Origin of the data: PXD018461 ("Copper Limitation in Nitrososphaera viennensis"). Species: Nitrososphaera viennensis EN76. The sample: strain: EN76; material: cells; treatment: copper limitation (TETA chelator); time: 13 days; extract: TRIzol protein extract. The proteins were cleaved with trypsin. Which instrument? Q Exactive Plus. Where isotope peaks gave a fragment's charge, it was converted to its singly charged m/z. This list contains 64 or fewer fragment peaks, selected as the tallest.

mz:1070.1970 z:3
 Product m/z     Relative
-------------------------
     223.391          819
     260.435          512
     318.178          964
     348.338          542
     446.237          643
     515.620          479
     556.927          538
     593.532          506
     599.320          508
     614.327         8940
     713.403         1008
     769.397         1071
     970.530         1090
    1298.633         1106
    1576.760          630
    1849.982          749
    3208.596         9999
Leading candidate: KSNRPADEVVTYSEQEYELKEVPAQGNK [fairly confident, 90%]
Theoretical neutral mass: 3207.5684 Da
Precursor error: +0.2 ppm
Share of listed intensity explained: 83%
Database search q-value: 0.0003
Order not fixed by the main ion series: K1-D7, E8-T11, Y12-E14, Q15-L19, K20-E21, P23-A24, G26-K28
Annotation: 3208.60 (parent+); 614.33 (y6+); 970.53 (y9+); 769.40 (b7+); 713.40 (y7+); 318.18 (y3+); 446.24 (y4+); 1576.76 (b14+); 599.32 (b11++)